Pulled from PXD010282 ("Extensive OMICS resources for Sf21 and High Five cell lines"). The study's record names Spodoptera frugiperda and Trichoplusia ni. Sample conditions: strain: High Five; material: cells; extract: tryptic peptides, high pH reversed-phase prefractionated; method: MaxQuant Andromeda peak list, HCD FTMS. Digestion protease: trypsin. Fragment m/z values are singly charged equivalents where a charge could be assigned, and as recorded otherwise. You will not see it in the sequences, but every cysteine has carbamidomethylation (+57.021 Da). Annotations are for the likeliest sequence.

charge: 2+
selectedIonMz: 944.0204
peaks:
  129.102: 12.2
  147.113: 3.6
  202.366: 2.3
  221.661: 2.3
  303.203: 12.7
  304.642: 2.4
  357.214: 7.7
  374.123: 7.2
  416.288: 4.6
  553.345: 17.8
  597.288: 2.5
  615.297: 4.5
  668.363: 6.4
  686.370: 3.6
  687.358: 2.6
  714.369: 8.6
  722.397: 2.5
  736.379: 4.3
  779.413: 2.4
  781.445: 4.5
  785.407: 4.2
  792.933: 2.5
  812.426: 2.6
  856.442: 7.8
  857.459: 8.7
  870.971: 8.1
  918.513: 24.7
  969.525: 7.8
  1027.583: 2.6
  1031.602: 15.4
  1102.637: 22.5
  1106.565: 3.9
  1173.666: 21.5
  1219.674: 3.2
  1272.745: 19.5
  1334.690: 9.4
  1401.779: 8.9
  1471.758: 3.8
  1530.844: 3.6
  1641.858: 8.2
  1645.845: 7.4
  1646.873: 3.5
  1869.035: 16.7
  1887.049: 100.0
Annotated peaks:
147.113  y1 +K
303.203  y3 +GV
416.288  y4 +L
553.345  y5 +H
668.363  y6 +D
781.445  y7 +L
918.513  y8 +H
1031.602  y9 +L
1102.637  y10 +A
1173.666  y11 +A
1272.745  y12 +V
1401.779  y13 +E
1530.844  y14 +E
1645.845  y15 +D
357.214  b3 +KLD
615.297  b5 +EE
714.369  b6 +V
785.407  b7 +A
856.442  b8 +A
969.525  b9 +L
1106.565  b10 +H
1219.674  b11 +L
1334.690  b12 +D
1471.758  b13 +H
736.379  b13^2
792.933  b14^2 +L
1641.858  b15 +G
870.971  b16^2 +V
129.102  y1-H2O
597.288  b5-H2O
812.426  b15-H2O^2
686.370  a6
374.123  DEE internal
Leading candidate: KLDEEVAALHLDHLGVK
Confidence: high, 99%
Elemental formula: C84H139N23O26
Monoisotopic mass: 1886.0262 Da
Precursor mass error: +0.0 ppm
Intensity explained: 66%
Backbone bonds with an ion: 15 of 16
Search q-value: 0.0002